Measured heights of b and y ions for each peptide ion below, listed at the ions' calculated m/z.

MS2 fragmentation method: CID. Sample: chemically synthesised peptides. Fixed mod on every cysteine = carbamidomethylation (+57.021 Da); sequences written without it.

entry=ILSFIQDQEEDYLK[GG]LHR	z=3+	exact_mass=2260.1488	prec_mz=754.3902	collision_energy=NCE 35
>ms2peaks
> 227.1754 2 [b2]
> 314.2074 1 [b3]
> 425.2619 1 [y3]
> 461.2758 2 [b4]
> 472.2773 2 [y6^2+]
> 574.3599 2 [b5]
> 658.8333 1 [y9^2+]
> 667.3998 3 [y4]
> 702.4185 1 [b6]
> 722.8626 3 [y10^2+]
> 780.4839 6 [y5]
> 844.4053 14 [y12^2+]
> 900.9474 21 [y13^2+]
> 943.5472 1 [y6]
> 974.4816 14 [y14^2+]
> 975.4964 7 [b15^2+]
> 1017.9976 100 [y15^2+]
> 1074.5466 5 [b9]

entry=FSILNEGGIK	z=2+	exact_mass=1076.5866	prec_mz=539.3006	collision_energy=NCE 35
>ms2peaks
> 235.1077 22 [b2]
> 260.1969 3 [y2]
> 317.2183 3 [y3]
> 348.1918 15 [b3]
> 365.7083 2 [y7^2+]
> 374.2398 10 [y4]
> 422.2504 23 [y8^2+]
> 461.2758 16 [b4]
> 465.7664 7 [y9^2+]
> 503.2824 18 [y5]
> 575.3188 7 [b5]
> 617.3253 90 [y6]
> 704.3614 6 [b6]
> 730.4094 100 [y7]
> 761.3828 2 [b7]
> 818.4043 15 [b8]
> 843.4935 67 [y8]
> 930.5255 14 [y9]
> 931.4883 12 [b9]

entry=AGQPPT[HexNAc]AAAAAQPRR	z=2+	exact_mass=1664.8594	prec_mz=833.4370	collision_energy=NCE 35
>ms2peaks
> 428.2728 4 [y3]
> 456.2621 1 [y9^2+]
> 556.3314 2 [y4]
> 627.3685 5 [y5]
> 698.4056 3 [y6]
> 705.3784 100 [y12^2+]
> 755.3570 2 [b6]
> 769.4427 11 [y7]
> 797.9185 4 [y14^2+]
> 840.4799 2 [y8]
> 911.5170 4 [y9]
> 1110.5426 1 [b11]
> 1312.6968 3 [y11]
> 1409.7495 4 [y12]
> 1491.7550 9 [b14]